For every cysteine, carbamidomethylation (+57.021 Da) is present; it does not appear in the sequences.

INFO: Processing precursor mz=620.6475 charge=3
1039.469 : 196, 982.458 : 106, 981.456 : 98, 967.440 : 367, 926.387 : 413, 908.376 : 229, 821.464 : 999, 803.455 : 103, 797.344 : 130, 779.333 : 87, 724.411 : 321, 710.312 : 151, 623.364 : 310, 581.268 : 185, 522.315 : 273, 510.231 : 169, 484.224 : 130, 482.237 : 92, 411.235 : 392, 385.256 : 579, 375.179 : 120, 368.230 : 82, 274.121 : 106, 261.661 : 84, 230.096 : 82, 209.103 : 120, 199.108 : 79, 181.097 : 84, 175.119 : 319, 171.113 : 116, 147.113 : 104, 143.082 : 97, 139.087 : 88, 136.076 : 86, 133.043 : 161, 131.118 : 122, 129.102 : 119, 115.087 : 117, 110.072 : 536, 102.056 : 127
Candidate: AATEHAESELPTTHPIR, secure, 99%
PTMs: none
Theoretical neutral mass: 1858.9173 Da
Precursor error: +1.8 ppm
Intensity explained: 79%
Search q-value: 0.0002
Fragment ions:
| m/z | ion |
|---|---|
| 102.06 | imm. E |
| 110.07 | imm. H |
| 115.09 | a2 |
| 143.08 | b2 |
| 171.11 | int(PT-CO) |
| 175.12 | y1 |
| 181.10 | int(PT-H2O) |
| 199.11 | int(PT) |
| 209.10 | int(HA) |
| 261.66 | y4²⁺ |
| 368.23 | y3-NH3 |
| 385.26 | y3 |
| 411.24 | y7²⁺ |
| 482.24 | a5 |
| 510.23 | b5 |
| 522.32 | y4 |
| 581.27 | b6 |
| 623.36 | y5 |
| 710.31 | b7 |
| 724.41 | y6 |
| 779.33 | b8-H2O |
| 797.34 | b8 |
| 803.46 | y7-H2O |
| 821.46 | y7 |
| 908.38 | b9-H2O |
| 926.39 | b9 |
| 1039.47 | b10 |

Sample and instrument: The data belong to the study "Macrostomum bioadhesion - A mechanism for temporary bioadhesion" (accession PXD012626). The sample was prepared from Macrostomum lignano. Conditions of this sample: strain: DV1; material: tail tissue; extract: deglycosylated. Protease: trypsin. Instrument: Q Exactive, HCD.